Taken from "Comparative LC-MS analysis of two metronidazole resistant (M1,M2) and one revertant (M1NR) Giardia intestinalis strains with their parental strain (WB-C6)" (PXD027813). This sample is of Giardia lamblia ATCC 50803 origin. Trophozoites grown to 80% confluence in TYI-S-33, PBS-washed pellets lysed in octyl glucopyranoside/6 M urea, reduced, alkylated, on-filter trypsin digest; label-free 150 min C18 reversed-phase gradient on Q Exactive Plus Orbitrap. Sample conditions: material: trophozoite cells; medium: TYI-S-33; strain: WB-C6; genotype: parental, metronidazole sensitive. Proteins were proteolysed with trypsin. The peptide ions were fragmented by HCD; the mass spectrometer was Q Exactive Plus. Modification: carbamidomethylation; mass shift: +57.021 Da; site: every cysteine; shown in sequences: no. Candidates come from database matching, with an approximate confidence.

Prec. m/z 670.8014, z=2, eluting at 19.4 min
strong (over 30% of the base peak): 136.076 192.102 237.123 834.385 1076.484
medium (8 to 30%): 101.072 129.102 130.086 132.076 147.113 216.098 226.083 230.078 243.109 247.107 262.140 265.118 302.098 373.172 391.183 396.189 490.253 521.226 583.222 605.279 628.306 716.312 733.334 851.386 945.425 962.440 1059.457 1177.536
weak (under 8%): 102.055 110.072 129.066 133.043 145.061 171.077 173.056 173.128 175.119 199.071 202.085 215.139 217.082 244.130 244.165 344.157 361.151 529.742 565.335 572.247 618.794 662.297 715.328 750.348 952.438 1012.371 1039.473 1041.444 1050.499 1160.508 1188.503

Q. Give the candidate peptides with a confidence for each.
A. YTNQTQDVEDK
Probability: 99%

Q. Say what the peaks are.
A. 136.076 is Y immonium | 237.123 is a2 | 834.385 is y7 | 1076.484 is y9 | 265.118 is b2 | 262.140 is y2 | 605.279 is y5 | 129.102 is y1-18 | 243.109 is int. NQ | 147.113 is y1 | 490.253 is y4 | 391.183 is y3 | 733.334 is y6 | 962.440 is y8 | 945.425 is y8-17 | 373.172 is y3-18 | 247.107 is b2-18 | 1177.536 is y10 | 1059.457 is y9-17 | 101.072 is Q immonium | 716.312 is y6-17 | 130.086 is y1-17 | 216.098 is int. TN | 102.055 is E immonium | 361.151 is b3-18 | 244.130 is y2-18 | 715.328 is y6-18 | 529.742 is y9-18(2+) | 344.157 is int. TNQ | 1160.508 is y10-17
Probable second peptide in the scan: DGESTTGTCVDAK, charge 2, m/z 670.79; its peaks: 173.056 is b2 | 302.098 is b3 | 750.348 is y7 | 952.438 is y9 | 1039.473 is y10